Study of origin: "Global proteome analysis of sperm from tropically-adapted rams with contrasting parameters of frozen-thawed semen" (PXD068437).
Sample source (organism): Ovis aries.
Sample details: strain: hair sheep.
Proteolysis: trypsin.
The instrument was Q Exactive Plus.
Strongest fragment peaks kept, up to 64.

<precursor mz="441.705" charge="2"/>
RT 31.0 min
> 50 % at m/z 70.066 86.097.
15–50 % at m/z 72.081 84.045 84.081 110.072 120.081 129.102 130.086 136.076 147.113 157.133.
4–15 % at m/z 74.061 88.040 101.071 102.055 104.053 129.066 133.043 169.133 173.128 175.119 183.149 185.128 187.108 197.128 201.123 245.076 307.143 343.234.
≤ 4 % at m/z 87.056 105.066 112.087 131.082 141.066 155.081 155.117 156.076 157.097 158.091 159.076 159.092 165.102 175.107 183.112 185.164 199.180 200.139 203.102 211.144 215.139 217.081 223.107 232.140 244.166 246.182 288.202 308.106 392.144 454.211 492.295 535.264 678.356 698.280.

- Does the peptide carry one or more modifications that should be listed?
  Yes, it bears carbamidomethylation on C6.

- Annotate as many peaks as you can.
  m/z 147.113: y1 +K
m/z 307.143: y2 +C(+57.02)
m/z 454.211: y3 +F
m/z 698.280: y5 +DE
m/z 185.128: b2 +AL
m/z 129.102: y1-H2O
m/z 130.086: y1-NH3
m/z 157.133: a2
m/z 392.144: internal-DEF
m/z 84.045: imm E-H2O
m/z 84.081: imm K-NH3
m/z 86.097: imm L/I
m/z 88.040: imm D
m/z 102.055: imm E
m/z 120.081: imm F
m/z 133.043: imm C(cam)

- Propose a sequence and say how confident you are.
  ALDEFC(+57.02)K
Confidence in the match: probable

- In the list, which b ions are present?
  b2.

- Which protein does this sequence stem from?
  Cathepsin B (JEQ12_009354, A0A836AFX3), residues 283 to 289 (other genes whose proteins hold it: 1).